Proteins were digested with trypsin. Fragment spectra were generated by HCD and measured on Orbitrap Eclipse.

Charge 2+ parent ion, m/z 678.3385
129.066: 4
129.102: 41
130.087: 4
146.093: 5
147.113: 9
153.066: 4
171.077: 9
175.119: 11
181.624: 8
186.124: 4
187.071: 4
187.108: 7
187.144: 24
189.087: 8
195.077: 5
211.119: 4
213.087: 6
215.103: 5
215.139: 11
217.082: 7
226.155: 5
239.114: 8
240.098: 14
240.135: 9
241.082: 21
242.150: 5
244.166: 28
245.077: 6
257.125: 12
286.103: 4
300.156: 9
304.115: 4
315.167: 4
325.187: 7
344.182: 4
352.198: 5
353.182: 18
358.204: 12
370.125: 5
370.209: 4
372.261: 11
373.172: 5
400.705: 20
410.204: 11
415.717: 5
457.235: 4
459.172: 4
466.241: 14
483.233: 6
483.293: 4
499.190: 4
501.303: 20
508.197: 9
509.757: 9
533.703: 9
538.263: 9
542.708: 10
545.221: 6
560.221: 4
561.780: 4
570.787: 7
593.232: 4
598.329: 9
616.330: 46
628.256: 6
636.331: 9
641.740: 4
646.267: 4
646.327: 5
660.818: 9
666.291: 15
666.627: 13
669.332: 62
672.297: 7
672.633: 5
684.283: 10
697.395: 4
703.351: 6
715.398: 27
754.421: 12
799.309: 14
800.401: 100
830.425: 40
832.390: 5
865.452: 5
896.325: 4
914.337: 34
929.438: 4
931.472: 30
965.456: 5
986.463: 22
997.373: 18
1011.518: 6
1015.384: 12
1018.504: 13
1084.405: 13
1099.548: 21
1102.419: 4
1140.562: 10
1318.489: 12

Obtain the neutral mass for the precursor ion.
1354.662 Da, where the mass equals 2 times (m/z − 1.00728).

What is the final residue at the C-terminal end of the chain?
The residue is arginine (R).

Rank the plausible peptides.
QQLGEPGGQTGQR (prob. 0.99)

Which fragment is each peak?
175.119 = y1, 646.327 = y6, 703.351 = y7, 800.401 = y8, 400.705 = y8++, 929.438 = y9, 986.463 = y10, 1099.548 = y11, 257.125 = b2, 370.209 = b3, 239.114 = b2-H2O, 240.098 = b2-NH3, 352.198 = b3-H2O, 353.182 = b3-NH3, 410.204 = b4-NH3, 538.263 = b5-H2O, 669.332 = precursor-H2O++, 300.156 = LGE internal

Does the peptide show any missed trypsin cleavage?
None were missed.

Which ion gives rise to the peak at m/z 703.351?
For m/z 703.351, the assignment is y7: the last 7 residues (GGQTGQR), charge 1+.

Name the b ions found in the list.
b2 and b3.

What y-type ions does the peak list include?
y1, y6, y7, y8, y9, y10 and y11.